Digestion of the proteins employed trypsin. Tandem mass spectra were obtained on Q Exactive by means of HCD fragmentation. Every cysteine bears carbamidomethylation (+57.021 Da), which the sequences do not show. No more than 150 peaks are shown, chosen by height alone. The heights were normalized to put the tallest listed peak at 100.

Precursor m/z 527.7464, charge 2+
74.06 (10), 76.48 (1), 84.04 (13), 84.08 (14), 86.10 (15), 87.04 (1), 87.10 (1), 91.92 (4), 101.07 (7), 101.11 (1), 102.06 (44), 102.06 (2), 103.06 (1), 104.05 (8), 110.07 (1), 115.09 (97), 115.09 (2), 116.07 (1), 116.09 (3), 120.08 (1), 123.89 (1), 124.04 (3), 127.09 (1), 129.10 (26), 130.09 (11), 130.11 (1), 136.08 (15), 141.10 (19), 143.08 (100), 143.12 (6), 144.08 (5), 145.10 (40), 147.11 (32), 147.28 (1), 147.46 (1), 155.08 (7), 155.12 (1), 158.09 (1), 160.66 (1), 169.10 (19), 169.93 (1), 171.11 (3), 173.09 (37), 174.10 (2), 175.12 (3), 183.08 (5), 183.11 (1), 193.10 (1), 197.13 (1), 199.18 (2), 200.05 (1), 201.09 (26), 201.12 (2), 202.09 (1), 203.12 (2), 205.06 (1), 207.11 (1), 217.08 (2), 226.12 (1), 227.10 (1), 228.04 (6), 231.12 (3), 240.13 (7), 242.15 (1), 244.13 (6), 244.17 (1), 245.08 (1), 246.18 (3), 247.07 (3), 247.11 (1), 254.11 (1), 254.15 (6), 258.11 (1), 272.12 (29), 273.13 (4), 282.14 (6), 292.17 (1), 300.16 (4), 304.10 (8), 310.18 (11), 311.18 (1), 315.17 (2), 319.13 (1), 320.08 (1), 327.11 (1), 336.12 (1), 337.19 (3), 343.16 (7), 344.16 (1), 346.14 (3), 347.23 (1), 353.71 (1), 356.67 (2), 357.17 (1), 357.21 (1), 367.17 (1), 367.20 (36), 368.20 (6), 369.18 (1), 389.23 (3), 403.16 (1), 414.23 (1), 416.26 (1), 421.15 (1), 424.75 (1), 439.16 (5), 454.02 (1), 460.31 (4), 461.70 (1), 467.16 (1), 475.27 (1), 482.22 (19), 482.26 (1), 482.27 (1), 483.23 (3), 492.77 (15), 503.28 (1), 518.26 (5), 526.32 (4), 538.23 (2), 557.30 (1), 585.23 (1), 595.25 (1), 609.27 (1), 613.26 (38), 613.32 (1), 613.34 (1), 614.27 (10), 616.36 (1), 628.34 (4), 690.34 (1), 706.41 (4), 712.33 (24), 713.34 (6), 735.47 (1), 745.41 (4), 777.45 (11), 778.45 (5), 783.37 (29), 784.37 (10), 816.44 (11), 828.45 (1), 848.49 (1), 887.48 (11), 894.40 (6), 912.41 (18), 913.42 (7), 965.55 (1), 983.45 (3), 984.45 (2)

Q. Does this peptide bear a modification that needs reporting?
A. No, none to report.

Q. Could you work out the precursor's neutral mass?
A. That works out to 1053.478 Da: (m/z − 1.00728) × 2.

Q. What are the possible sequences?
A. AAEAVMDGYK
Estimated confidence: 0.99

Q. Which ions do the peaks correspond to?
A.
b2: 143.08
a2: 115.09
Imm-E: 102.06
y5: 613.26
int. AE-CO: 173.09
y3: 367.20
y1: 147.11
b3: 272.12
y7: 783.37
y1-H2O: 129.10
int. AE: 201.09
y6: 712.33
y4: 482.22
y8: 912.41
Imm-Y: 136.08
Imm-K-NH3: 84.08
Imm-E-H2O: 84.04
y1-NH3: 130.09
y2: 310.18
y5 iso1: 614.27
y7 iso1: 784.37
Imm-M: 104.05
int. MDG: 304.10
y8 iso1: 913.42
b4: 343.16
a3: 244.13
y8-H2O: 894.40
int. EAV-H2O: 282.14
int. AV-CO: 143.12
y6 iso1: 713.34
y3 iso1: 368.20
b2 iso1: 144.08
int. AE-H2O: 183.08
int. EAV: 300.16
b3 iso1: 273.13
int. MD: 247.07
a2 iso1: 116.09
y4 iso1: 483.23
int. VM: 231.12
int. AV: 171.11
y9: 983.45
int. VMD: 346.14
y6^2: 356.67
int. VM-CO: 203.12
y9 iso1: 984.45
int. AE-CO iso1: 174.10
a4: 315.17
int. AE iso1: 202.09
Imm-K: 101.11
y2-H2O: 292.17
y6^2 iso1: 357.17
y5-H2O: 595.25
b3-H2O: 254.11
int. VMDG: 403.16
int. MDGY: 467.16
int. DGY: 336.12
b4 iso1: 344.16
Imm-E iso1: 103.06
y2 iso1: 311.18
y1-H2O iso1: 130.11
Apparently also in the isolation window: APAAELQEVK [z=2] - b2 169.10, b3 240.13, y2 246.18, y4 503.28, y5 616.36, y6 745.41, y7 816.44, y8 887.48